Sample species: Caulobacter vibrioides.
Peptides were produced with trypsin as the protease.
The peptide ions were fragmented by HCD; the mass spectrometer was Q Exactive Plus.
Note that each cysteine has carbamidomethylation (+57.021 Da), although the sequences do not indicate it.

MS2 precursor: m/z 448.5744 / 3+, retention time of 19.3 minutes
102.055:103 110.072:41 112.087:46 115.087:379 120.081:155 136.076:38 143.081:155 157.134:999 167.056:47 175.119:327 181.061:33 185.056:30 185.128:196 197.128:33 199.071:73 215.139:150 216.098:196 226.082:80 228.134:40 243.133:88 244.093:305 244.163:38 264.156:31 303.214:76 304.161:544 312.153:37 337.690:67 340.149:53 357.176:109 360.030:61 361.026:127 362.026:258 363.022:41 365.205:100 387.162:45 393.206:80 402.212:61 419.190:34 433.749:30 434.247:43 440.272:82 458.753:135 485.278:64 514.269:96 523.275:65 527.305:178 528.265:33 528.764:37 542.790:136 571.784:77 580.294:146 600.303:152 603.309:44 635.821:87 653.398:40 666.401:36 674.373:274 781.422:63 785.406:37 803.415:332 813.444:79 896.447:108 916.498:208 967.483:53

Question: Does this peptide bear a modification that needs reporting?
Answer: No modifications to list.

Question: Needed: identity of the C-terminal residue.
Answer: Arginine [R].

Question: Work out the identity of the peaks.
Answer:
175.119: y1+ +R
303.214: y2+ +K
440.272: y3+ +H
527.305: y4+ +S
264.156: y4++
674.373: y5+ +F
337.690: y5++
803.415: y6+ +E
402.212: y6++
916.498: y7+ +L
458.753: y7++
523.275: y8++ +E
580.294: y9++ +N
185.128: b2+ +AL
785.406: y6-H2O+
393.206: y6-H2O++
514.269: y8-H2O++
571.784: y9-NH3++
157.134: a2+
215.139: int(EL-CO)
216.098: int(NE-CO)
226.082: int(NE-H2O)
228.134: int(LN)
243.133: int(EL)
244.093: int(NE)
357.176: int(LNE)
102.055: imm E
110.072: imm H
112.087: imm R-NH3
120.081: imm F

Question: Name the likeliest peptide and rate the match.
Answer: ALNELEFSHKR
Confidence in the match: very strong

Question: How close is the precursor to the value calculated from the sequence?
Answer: The theoretical value, m/z 448.5737, yields a relative error of +1.5 ppm.